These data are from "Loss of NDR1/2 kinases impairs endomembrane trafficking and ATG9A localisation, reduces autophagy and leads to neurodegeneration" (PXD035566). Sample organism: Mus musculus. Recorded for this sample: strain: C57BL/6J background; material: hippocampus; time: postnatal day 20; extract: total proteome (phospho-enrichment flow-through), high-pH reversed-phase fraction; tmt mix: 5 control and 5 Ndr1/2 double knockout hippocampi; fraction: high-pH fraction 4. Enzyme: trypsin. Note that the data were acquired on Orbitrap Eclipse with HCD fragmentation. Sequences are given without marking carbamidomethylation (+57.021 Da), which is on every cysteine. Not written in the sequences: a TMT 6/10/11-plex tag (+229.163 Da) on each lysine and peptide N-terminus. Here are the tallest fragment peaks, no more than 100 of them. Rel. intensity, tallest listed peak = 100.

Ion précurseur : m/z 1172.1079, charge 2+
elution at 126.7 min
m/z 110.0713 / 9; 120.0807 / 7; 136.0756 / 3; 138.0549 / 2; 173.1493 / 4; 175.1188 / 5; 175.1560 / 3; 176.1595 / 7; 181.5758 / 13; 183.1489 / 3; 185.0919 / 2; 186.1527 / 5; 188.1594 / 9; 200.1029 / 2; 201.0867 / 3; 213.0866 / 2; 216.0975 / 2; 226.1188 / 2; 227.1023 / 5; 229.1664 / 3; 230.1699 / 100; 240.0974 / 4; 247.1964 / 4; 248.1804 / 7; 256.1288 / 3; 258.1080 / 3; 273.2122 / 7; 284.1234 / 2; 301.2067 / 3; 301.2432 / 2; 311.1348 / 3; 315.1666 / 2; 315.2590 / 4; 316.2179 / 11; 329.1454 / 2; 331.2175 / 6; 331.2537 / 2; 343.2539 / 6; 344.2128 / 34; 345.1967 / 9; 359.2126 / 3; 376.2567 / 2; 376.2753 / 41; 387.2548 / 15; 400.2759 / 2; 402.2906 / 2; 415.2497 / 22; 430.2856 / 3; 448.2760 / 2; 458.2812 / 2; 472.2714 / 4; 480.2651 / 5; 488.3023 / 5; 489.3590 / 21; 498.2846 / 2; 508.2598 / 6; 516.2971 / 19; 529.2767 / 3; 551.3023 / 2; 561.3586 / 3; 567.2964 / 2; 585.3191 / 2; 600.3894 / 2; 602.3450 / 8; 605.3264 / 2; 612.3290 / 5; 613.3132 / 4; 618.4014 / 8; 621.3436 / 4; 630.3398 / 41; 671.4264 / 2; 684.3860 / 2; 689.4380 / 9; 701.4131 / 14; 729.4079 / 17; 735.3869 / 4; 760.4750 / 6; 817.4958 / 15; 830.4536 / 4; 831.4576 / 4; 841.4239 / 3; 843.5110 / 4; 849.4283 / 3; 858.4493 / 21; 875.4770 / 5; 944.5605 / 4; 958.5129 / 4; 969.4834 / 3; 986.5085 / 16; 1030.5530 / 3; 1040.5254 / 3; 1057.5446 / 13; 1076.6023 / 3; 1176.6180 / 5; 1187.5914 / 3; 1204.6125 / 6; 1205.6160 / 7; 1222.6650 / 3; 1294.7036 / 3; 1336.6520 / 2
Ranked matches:
- NATNVEQAFM[+15.9949]TMAAEIK - 65%
- NATNVEQAFMTM[+15.9949]AAEIK - 35%
Same sequence; the site is what is uncertain.
Protein: Ras-related protein Rab-1B (Rab1b, Q9D1G1)
Measured neutral mass: 2342.201 Da
Peak assignments, taking the likeliest candidate: [(230.1699, "intact tag"), (630.3398, "b(4)"), (376.2753, "y(1)"), (344.2128, "b(1)"), (415.2497, "b(2)"), (489.3590, "y(2)"), (858.4493, "b(6)"), (516.2971, "b(3)"), (729.4079, "b(5)"), (986.5085, "b(7)"), (387.2548, "a(2)"), (701.4131, "a(5)"), (1057.5446, "b(8)"), (316.2179, "a(1)"), (689.4380, "y(4)"), (602.3450, "a(4)"), (618.4014, "y(3)"), (1205.6160, "b(9) isotope"), (120.0807, "imm F"), (760.4750, "y(5)"), (1204.6125, "b(9)"), (612.3290, "b(4)-H2O"), (1176.6180, "a(9)"), (488.3023, "a(3)"), (958.5129, "a(7)"), (613.3132, "b(4)-NH3"), (240.0974, "internal EQ-H2O"), (831.4576, "a(6) isotope"), (830.4536, "a(6)"), (1040.5254, "b(8)-NH3"), (841.4239, "b(6)-NH3"), (1222.6650, "y(9)-CH4SO"), (311.1348, "internal EQA-H2O"), (258.1080, "internal EQ"), (1187.5914, "b(9)-NH3"), (201.0867, "internal AE"), (969.4834, "b(7)-NH3"), (329.1454, "internal EQA"), (498.2846, "b(3)-H2O"), (216.0975, "internal TN"), (200.1029, "internal QA"), (600.3894, "y(3)-H2O"), (315.1666, "internal TNV"), (671.4264, "y(4)-H2O")]